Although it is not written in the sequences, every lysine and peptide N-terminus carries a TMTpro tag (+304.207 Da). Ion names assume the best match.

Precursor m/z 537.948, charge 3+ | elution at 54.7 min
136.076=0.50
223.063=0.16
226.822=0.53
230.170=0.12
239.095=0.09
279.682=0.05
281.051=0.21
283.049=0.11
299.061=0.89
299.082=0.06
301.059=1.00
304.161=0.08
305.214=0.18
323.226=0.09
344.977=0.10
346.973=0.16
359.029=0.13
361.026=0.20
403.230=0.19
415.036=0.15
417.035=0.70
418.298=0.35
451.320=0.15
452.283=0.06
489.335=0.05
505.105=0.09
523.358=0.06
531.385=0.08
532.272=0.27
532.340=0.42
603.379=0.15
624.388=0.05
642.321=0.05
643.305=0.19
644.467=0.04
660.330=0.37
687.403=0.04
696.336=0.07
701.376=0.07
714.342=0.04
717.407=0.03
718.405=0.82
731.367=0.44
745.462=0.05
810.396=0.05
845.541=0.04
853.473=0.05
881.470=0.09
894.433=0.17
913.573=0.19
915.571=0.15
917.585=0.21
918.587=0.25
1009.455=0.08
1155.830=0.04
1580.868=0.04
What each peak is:
304.161 → y2+ +ER
403.230 → y3+ +V
532.272 → y4+ +E
660.330 → y5+ +Q
731.367 → y6+ +A
894.433 → y7+ +Y
1009.455 → y8+ +D
418.298 → b1+ +L
532.340 → b2+ +N
603.379 → b3+ +A
718.405 → b4+ +D
881.470 → b5+ +Y
642.321 → y5-H2O+
643.305 → y5-NH3+
714.342 → y6-NH3+
701.376 → b4-NH3+
853.473 → a5+
136.076 → imm(Y)
305.214 → cleaved tag
Putative peptide: LNADYAQEVER
Certainty: confident, 99%
Theoretical neutral mass: 1610.8225 Da
Bond coverage: 9 of 10
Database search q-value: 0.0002
Source protein: Chemotaxis protein (Bd0663, Q6MQ24)
Protein's organism: Bdellovibrio bacteriovorus
Measured neutral mass: 1610.822 Da

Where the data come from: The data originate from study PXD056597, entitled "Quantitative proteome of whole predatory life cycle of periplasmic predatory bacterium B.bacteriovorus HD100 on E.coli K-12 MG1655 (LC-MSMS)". Taxon: Bdellovibrio bacteriovorus HD100. Experimental condition: strain: HD100 and K-12 MG1655; material: cell pellet; genotype: wild type; medium: Ca/HEPES buffer. The protease here was trypsin. Source instrument: Orbitrap Fusion Lumos.